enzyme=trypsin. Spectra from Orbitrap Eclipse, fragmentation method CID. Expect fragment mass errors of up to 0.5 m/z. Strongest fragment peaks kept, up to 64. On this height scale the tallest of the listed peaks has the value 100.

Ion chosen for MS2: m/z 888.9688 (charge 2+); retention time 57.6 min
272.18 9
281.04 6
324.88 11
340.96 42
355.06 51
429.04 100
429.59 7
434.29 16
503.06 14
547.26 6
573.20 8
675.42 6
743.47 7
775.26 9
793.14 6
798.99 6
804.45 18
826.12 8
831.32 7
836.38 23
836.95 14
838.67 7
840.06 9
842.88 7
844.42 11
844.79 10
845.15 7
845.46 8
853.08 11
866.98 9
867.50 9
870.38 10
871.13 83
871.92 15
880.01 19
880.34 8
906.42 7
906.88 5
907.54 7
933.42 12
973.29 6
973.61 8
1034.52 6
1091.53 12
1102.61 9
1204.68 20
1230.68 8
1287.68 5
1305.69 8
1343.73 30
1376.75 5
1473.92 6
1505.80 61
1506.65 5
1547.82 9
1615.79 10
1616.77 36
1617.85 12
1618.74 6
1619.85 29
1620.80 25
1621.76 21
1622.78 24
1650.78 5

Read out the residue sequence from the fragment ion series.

Precursor (2+) at m/z 888.9688: neutral mass 1775.923 Da.

With water plus a proton (19.018) as the starting point, the y ladder from the C-terminus reads:
y2 272.18: +253.16 = tentatively P + R, order unknown
y(n) 573.20: +301.02 = tentatively D + W, order unknown
y(n) 743.47: +170.27 = tentatively A + V, or G + L/I, order unknown
y(n) 844.42: +100.95 = T
y(n) 973.61: +129.19 = E
y(n) 1102.61: +129.00 = E
y(n) 1230.68: +128.07 = Q
y(n) 1343.73: +113.05 = L/I
Whole peptide (MH+) minus the last y ion: 433.20 = E with the terminal +304.21

b ladder from the N-terminus, baseline proton = 1.007:
b1 434.29: +433.28 = E with the terminal +304.21
b2 547.26: +112.97 = L/I
b3 675.42: +128.16 = Q
b4 804.45: +129.03 = E
b5 933.42: +128.97 = E
b6 1034.52: +101.10 = T
b7 1091.53: +57.01 = G
b8 1204.68: +113.15 = L/I
b9 1305.69: +101.01 = T
b10 1376.75: +71.06 = A
b11 1505.80: +129.05 = E
How far from the last b ion to MH+ minus water? 253.12 = tentatively P + R, order unknown

Putting the steps together: [TMTpro]-ELQEETGLTAE{253.16}. This is not a full sequence. L stands for leucine or isoleucine, which have the same mass.

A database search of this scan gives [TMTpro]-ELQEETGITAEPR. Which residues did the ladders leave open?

- PR: calculated 253.154, observed 253.16
The peptide's calculated mass is 1775.923 Da.

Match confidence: 99%
Fragment ions: [(272.18, "y(2)"), (573.20, "y(5)"), (743.47, "y(7)"), (844.42, "y(8)"), (973.61, "y(9)"), (1102.61, "y(10)"), (1230.68, "y(11)"), (1343.73, "y(12)"), (434.29, "b(1)"), (547.26, "b(2)"), (675.42, "b(3)"), (804.45, "b(4)"), (933.42, "b(5)"), (1034.52, "b(6)"), (1091.53, "b(7)"), (1204.68, "b(8)"), (1305.69, "b(9)"), (1376.75, "b(10)"), (1505.80, "b(11)"), (1287.68, "b(9)-H2O"), (880.01, "precursor-H2O(2+)"), (1506.65, "b(11)+i")]